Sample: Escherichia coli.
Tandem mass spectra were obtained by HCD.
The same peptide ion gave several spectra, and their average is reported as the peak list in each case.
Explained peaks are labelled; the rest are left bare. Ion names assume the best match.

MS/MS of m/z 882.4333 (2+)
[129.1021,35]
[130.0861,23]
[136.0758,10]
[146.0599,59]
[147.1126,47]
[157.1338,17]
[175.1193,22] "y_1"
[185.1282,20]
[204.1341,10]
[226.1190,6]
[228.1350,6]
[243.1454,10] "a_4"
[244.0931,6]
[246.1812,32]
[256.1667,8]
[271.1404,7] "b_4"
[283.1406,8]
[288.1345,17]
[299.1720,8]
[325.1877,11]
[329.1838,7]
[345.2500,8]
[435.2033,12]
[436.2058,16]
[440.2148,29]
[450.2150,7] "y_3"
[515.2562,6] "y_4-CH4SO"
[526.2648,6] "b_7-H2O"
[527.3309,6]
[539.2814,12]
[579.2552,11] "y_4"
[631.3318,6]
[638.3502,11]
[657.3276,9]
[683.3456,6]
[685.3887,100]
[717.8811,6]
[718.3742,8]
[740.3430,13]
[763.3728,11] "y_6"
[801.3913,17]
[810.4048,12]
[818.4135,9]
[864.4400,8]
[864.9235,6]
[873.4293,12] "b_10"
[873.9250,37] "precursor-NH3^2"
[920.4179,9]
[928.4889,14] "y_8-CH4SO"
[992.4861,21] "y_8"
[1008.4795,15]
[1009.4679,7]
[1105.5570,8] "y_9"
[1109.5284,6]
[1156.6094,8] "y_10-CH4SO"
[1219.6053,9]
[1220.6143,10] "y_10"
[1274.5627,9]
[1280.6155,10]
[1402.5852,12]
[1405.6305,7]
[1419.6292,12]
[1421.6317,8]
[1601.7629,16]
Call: AAGATTAN[Deamidated]ITQAIEQM[Oxidation]R
Estimated confidence: secure
Also possible: none found
Formula: C71H122N22O28S; Calculated mass: 1762.8520 Da; Intensity explained: 20%; Bond coverage: 9 of 16; Protein match: Chaperone protein ClpB (clpB, P63284); Residues: 128-144; Order not shown by the fragments: A1-A4, T5-A7, A12-I13, Q15-M16